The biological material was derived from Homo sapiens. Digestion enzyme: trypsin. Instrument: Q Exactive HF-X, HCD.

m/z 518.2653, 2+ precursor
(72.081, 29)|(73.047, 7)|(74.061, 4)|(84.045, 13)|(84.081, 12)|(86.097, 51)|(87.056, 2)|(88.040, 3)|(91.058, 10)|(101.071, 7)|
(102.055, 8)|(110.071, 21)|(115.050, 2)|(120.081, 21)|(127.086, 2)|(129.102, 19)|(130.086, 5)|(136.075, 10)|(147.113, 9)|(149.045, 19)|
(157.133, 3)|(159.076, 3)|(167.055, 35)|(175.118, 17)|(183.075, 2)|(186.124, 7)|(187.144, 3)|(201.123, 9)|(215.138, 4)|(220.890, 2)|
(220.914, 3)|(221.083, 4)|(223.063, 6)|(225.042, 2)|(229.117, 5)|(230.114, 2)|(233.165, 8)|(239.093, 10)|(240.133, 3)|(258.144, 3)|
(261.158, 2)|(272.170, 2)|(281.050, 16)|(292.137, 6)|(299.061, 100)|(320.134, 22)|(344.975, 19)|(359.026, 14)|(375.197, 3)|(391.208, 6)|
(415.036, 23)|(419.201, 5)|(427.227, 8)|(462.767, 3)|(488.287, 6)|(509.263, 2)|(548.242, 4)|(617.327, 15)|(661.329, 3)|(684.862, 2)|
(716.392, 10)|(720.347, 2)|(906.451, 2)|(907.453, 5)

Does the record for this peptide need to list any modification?
Yes. Mods: cyclisation to pyroglutamate on the N-terminus.

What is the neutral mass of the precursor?
1034.516 Da [(m/z − 1.00728) × 2].

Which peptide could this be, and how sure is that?
#1 [-17.0265]-QAHVELAER (confidence 99%)

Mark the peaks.
m/z 86.10: L/I immonium
m/z 72.08: V immonium
m/z 320.13: b(3)
m/z 110.07: H immonium
m/z 175.12: y(1)
m/z 617.33: y(5)
m/z 84.05: a(1)
m/z 716.39: y(6)
m/z 427.23: y(7)²⁺
m/z 102.06: E immonium
m/z 101.07: Q immonium
m/z 391.21: a(4)
m/z 292.14: a(3)
m/z 488.29: y(4)
m/z 907.45: y(8)-NH3
m/z 419.20: b(4)
m/z 548.24: b(5)
m/z 375.20: y(3)
m/z 661.33: b(6)
m/z 509.26: p-H2O²⁺
m/z 183.08: b(2)